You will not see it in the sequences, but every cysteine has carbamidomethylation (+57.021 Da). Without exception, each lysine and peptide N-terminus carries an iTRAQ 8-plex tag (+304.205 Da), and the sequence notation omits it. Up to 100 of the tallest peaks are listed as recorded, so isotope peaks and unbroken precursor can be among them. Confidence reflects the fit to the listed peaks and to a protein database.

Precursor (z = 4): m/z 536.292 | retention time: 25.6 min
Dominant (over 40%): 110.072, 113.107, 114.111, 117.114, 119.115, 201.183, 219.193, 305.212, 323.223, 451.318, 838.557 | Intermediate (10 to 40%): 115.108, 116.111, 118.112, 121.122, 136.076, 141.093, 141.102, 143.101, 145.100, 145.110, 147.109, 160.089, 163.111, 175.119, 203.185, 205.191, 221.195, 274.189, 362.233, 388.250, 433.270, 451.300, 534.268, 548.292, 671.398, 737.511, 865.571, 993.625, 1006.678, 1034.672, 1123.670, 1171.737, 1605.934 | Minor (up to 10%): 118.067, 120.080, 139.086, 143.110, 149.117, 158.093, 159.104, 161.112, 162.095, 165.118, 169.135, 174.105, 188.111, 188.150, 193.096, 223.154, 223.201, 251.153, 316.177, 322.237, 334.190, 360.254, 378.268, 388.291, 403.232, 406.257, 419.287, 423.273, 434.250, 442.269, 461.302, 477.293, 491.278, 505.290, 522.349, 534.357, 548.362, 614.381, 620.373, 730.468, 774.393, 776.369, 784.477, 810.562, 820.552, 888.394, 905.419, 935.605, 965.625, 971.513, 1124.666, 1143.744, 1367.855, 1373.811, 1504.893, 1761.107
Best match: KQQMLENQMEVR (high)
PTMs: only the fixed ones
Formula: C76[13C]14H156N26[15N]2O27S2
Intensity explained: 33%
Bond coverage: 9 of 11
Taxon: Mus musculus
Measured neutral mass: 2141.139 Da
Assigned peaks:
mz,ion
113.107,tag reporter
114.111,tag reporter
115.108,tag reporter
116.111,tag reporter
117.114,tag reporter
118.112,tag reporter
119.115,tag reporter
121.122,tag reporter
158.093,y1-NH3
175.119,y1
274.189,y2
305.212,cleaved tag
403.232,y3
534.268,y4
737.511,b1
776.369,y6
865.571,b2
888.394,y7-NH3
905.419,y7
965.625,a3
993.625,b3

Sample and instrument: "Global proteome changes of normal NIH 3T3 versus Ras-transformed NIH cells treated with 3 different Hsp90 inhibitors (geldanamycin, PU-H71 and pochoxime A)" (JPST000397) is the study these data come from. Source organism: Mus musculus. Recorded for this sample: material: cultured fibroblast cells; time: 24 h treatment; medium: DMEM with 10% fetal bovine serum; mixed in run: normal NIH-3T3 and Ras-transformed NIH-3T3 cells treated with vehicle (DMSO), geldanamycin, PU-H71 or pochoxime A. Proteolysis was carried out with trypsin. The instrument was TripleTOF 5600.